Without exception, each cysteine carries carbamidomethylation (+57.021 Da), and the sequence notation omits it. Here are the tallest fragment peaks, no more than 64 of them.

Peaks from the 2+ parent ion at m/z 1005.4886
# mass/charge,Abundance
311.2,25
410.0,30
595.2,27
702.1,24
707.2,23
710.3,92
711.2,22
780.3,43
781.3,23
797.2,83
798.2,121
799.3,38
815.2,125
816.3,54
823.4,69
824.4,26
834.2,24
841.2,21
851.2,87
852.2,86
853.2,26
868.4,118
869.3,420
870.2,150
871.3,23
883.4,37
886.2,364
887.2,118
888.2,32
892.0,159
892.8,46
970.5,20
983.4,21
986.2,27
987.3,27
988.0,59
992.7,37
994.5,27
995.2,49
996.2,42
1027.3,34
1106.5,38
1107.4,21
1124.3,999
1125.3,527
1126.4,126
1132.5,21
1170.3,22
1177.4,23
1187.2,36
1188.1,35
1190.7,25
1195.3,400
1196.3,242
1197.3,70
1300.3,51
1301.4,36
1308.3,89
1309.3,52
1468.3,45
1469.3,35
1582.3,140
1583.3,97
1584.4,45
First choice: NITVNCIAPGFIDTDMTK (high)
Formula: C86H140N22O29S2
Monoisotopic mass: 2008.9598 Da
Error: +1.4 ppm
Share of listed intensity explained: 80%
Backbone bonds with an ion: 11 of 17
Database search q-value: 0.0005
Precursor neutral mass: 2008.963 Da
Interpreted peaks:
ion	m/z
y5	595.2
y6 +D	710.3
y7 +I	823.4
y8 +F	970.5
y9 +G	1027.3
y10 +P	1124.3
y11 +A	1195.3
y12 +I	1308.3
y14 +NC	1582.3
y15²⁺ +V	841.2
y16²⁺ +T	892.0
b6	702.1
b7 +I	815.2
b8 +A	886.2
b9 +P	983.4
b12 +GFI	1300.3
y10-H2O	1106.5
y11-H2O	1177.4
b4-H2O	410.0
b7-H2O	797.2
b7-NH3	798.2
b8-H2O	868.4
b8-NH3	869.3
b11-NH3	1170.3
y6 13C	711.2
b7-NH3 13C	799.3
b7 13C	816.3
y7 13C	824.4
b8-NH3 13C	870.2
b8 13C	887.2
y10 13C	1125.3
y11 13C	1196.3
b12 13C	1301.4
y12 13C	1309.3
y14 13C	1583.3

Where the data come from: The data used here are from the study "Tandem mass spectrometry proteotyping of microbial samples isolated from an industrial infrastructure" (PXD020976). The protease used was trypsin. Mass spectrometer used: LTQ Orbitrap. Fragments were measured at unit resolution, so match them within 0.5 m/z.